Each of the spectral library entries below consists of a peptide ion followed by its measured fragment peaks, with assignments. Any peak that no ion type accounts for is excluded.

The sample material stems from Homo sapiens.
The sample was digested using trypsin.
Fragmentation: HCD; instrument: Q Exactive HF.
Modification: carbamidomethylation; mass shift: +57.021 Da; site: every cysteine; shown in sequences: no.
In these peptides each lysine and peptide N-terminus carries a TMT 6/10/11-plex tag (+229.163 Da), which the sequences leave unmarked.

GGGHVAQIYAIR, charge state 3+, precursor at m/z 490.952
110.072 100 imm. H
136.076 14 imm. Y
158.093 7 y1-NH3
171.113 5 VA internal
175.119 27 y1
200.103 16 AQ internal
230.170 21 tag ion
235.108 7 YA internal
269.650 50 b4²⁺
271.176 11 y2-NH3
277.154 6 IY internal
313.187 7 AQI internal
319.184 9 b5²⁺
342.213 6 y3-NH3
344.213 10 b2
348.192 5 IYA internal
354.703 6 b6²⁺
359.240 7 y3
373.239 18 a3
401.234 83 b3
418.732 5 b7²⁺
510.299 40 a4
522.303 20 y4
538.293 55 b4
635.387 12 y5
746.418 6 y6-NH3
763.446 13 y6
834.483 24 y7
933.552 5 y8
Confidence: confident, 99%

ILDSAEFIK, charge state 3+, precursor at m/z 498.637
120.081 75 imm. F
230.170 38 tag ion
315.259 10 a1
343.254 19 b1
376.276 100 y1
456.338 13 b2
489.360 44 y2
571.366 46 b3
630.398 9 a4
636.428 15 y3
640.387 17 b4-H2O
658.397 32 b4
701.439 12 a5
711.424 4 b5-H2O
729.435 19 b5
830.482 9 a6
858.477 24 b6
Confidence: confident, 99%